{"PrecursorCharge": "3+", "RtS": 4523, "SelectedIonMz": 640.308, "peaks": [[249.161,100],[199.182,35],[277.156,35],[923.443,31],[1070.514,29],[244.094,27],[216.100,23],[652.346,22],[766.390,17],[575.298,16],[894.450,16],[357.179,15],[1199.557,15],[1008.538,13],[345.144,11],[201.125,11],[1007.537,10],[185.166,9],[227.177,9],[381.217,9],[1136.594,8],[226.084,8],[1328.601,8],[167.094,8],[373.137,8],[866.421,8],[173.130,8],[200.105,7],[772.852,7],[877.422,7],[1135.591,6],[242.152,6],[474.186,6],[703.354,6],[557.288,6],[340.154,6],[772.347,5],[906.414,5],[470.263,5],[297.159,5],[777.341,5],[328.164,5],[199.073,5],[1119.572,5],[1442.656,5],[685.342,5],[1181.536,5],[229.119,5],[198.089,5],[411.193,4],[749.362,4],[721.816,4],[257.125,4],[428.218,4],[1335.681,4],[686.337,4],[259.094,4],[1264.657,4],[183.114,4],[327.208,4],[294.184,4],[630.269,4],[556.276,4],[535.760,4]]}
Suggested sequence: YLVTNEEFGYQH(cam)SFK, probability 0.90
Mods: carbamidomethylation on H12
Elemental formula: C89H123N21O27
Calculated mass: 1917.8897 Da
Explained intensity: 61%
Bond coverage: 12 of 14
Stretches of unproven order: Y1-L2, F14-K15
Peak assignments:
173.13  int(VT-28)
183.11  int(VT-18)
198.09  int(TN-18)
201.13  int(VT)
216.10  int(TN)
226.08  int(NE-18)
244.09  int(NE)
249.16  a2
259.09  int(EE)
277.16  b2
294.18  y2
345.14  int(TNE)
373.14  int(NEE)
381.22  y3
474.19  int(TNEE)
535.76  y8(2+)
557.29  y4-18
575.30  y4
685.34  y5-18
686.34  y5-17
703.35  y5
772.35  y12(2+)
772.85  y12(2+)+i
866.42  y6
906.41  y7-17
923.44  y7
1070.51  y8
1181.54  y9-18
1199.56  y9
1328.60  y10
1442.66  y11

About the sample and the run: Material from Bombyx mori was analysed. Digestion enzyme: trypsin. MS/MS on Orbitrap Exploris 480, fragmentation by HCD.